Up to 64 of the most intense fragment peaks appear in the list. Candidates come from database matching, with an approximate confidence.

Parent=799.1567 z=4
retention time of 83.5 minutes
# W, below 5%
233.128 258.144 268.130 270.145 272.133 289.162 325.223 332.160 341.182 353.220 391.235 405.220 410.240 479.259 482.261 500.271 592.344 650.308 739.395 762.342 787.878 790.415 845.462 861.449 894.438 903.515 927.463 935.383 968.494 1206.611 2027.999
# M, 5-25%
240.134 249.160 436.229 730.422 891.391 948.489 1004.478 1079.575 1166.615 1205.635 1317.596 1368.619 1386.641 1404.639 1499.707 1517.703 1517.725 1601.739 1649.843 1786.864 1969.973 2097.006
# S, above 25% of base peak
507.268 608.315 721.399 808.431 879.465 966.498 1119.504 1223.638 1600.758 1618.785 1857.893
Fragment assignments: 966.50 is y9 | 1119.50 is b10 | 808.43 is y7 | 608.32 is y5 | 879.47 is y8 | 1600.76 is b15-H2O | 1857.89 is b18 | 721.40 is y6 | 1223.64 is y12 | 507.27 is y4 | 240.13 is int. PAA | 1499.71 is b14-H2O | 1786.86 is b17 | 436.23 is y3 | 2097.01 is b21-H2O | 1004.48 is b9 | 1517.73 is b14 | 1166.62 is y11 | 1079.58 is y10 | 948.49 is y9-H2O | 1404.64 is b13 | 891.39 is b8 | 1317.60 is b12 | 1205.64 is y12-H2O | 1206.61 is y12-NH3 | 341.18 is b4-H2O | 289.16 is y2 | 270.15 is int. TPA | 2028.00 is b20 | 353.22 is int. PAAL | 500.27 is int. PTSLT | 790.42 is y7-H2O | 861.45 is y8-H2O | 410.24 is int. PAALG | 258.14 is int. LGS | 272.13 is y2-NH3
First choice: ALSSHEHELDPTSLTPAALGSLSASLTAFNR, probability 99%
Modified residues: none
Monoisotopic mass: 3192.6051 Da
Precursor error: -2.3 ppm
Explained intensity: 80%
Bonds covered: 19 of 30
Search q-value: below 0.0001
Source protein: Protein transport protein BOS1 (SMACR_05632, A0A8S8ZN08)
Location: 21-51
Protein's organism: Sordaria macrospora
Neutral mass: 3192.598 Da
Specificity: one end was not made by the enzyme

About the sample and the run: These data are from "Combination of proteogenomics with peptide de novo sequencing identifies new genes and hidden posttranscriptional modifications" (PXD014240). Material from Sordaria macrospora was analysed. Experimental condition: strain: R19027 (wild type); genotype: wild type; genome: PRJNA391581; material: mycelium; time: 7 days; medium: BMM liquid medium; method: trypsin digestion, pH 8. enzyme=trypsin.